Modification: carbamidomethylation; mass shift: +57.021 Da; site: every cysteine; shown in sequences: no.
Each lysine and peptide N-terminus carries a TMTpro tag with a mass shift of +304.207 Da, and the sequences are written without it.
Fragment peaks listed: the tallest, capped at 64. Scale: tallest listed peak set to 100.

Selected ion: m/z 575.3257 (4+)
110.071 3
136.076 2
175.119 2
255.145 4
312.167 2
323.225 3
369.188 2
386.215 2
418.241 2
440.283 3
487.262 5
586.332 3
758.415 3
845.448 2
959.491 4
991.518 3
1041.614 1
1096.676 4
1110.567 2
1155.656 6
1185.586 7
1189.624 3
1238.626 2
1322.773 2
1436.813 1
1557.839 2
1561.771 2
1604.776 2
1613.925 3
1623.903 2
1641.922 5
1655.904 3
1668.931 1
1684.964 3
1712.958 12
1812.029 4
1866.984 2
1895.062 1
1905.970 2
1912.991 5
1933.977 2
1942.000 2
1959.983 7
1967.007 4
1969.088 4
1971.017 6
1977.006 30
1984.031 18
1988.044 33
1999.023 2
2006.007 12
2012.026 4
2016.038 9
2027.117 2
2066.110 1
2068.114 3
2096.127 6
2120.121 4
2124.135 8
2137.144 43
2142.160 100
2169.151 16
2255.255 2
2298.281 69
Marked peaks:
175.119 → y1 +R
386.215 → y4 +GGP
487.262 → y5 +T
586.332 → y6 +V
758.415 → y8 +TA
845.448 → y9 +S
959.491 → y10 +N
1185.586 → y12 +PE
1561.771 → y15 +GYR
1641.922 → b9
1712.958 → b10 +A
1812.029 → b11 +V
2027.117 → b14 +TGG
255.145 → y2-NH3
312.167 → y3-NH3
369.188 → y4-NH3
1096.676 → b4-NH3
1322.773 → b6-NH3
1436.813 → b7-NH3
1623.903 → b9-H2O
1895.062 → b12-H2O
1613.925 → a9
1684.964 → a10
2298.281 → prec
136.076 → immonium Y
Proposed sequence: KGYRPENSTAVTGGPR
ID confidence: near certain
Elemental formula: C87[13C]14H166N26[15N]4O30 | Theoretical neutral mass: 2297.2737 Da | Precursor error: -0.0 ppm | Intensity explained: 29% | Protein: Activating signal cointegrator 1 complex subunit 2 (Ascc2, A0A8I6ANY1) | Species: Rattus norvegicus

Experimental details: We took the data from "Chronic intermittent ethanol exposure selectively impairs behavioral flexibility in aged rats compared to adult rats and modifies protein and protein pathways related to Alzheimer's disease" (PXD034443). Organism: Rattus norvegicus. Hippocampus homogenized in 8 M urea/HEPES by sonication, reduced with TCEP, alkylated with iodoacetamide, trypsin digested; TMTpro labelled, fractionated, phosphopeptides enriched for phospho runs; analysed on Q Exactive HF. Conditions of this sample: material: hippocampus; time: young adult (8 weeks old at start); tmt mix: ethanol gavage and water gavage rats; fraction: 11. Proteolytic enzyme: trypsin. Instrument for these spectra: Q Exactive HF.